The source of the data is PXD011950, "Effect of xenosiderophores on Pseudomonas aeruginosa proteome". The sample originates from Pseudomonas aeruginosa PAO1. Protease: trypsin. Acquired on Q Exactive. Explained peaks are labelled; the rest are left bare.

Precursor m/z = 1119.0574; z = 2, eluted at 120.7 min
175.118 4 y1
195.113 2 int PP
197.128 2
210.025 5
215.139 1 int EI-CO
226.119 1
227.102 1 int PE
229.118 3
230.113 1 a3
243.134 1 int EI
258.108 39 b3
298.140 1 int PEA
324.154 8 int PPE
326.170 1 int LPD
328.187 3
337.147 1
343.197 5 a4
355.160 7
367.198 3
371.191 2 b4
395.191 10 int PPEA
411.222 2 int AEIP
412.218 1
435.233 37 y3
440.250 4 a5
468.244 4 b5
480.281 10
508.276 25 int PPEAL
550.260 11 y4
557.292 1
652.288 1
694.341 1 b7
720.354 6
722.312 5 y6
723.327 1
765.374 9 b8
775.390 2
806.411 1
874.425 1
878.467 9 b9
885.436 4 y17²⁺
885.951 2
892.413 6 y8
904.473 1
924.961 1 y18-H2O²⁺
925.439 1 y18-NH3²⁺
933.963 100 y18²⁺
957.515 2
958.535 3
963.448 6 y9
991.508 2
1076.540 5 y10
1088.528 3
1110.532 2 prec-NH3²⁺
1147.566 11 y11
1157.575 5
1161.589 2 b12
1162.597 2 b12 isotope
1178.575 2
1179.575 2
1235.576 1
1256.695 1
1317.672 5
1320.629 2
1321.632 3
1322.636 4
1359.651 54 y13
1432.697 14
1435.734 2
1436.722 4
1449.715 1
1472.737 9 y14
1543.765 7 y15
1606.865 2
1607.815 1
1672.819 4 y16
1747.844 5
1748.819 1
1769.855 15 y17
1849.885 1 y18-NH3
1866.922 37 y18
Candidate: GAEIPPEALPDALAGLGDDPYR [confident, 99%]
Modified residues: none
Chemical formula: C99H153N25O34
Cleavages seen: 15 of 21
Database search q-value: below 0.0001
From protein: Chromosome partitioning protein ParB (PA4384, Q9HW18)
Location: 136-157
Species: Pseudomonas aeruginosa
Measured neutral mass: 2236.100 Da
Order not fixed by the main ion series: G1-E3, P10-D11, G15-L16, G17-D18, P20-Y21